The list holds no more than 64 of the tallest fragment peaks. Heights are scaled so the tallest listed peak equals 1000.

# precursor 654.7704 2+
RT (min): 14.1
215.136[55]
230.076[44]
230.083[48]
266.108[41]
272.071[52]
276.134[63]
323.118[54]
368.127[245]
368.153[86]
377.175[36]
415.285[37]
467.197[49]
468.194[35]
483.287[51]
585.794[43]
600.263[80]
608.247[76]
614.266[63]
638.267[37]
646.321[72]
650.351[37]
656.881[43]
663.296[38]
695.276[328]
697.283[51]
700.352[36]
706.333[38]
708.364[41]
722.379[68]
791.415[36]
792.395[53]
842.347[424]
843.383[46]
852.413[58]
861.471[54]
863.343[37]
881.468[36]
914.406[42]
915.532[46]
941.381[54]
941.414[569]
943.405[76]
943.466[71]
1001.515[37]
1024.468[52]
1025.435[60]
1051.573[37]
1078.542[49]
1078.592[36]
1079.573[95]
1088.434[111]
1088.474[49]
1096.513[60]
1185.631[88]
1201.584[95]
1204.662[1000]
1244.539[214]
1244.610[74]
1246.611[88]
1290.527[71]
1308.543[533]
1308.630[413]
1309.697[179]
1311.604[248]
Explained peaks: 377.175: y3 +DSR, 608.247: y5 +C[Carbamidomethyl]A, 695.276: y6 +S, 842.347: y7 +F, 941.414: y8 +V, 1088.434: y9 +M[Oxidation], 368.127: b2 +[Carbamidomethyl]-YM[Oxidation], 467.197: b3 +V, 614.266: b4 +F, 1308.543: parent
What it could be:
  [Carbamidomethyl]-YM[Oxidation]VFSC[Carbamidomethyl]ADSR 80%

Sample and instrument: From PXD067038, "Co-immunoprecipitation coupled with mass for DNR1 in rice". Sample: Oryza sativa. The enzyme used for digestion was trypsin. Spectra from autoflex, fragmentation method CID.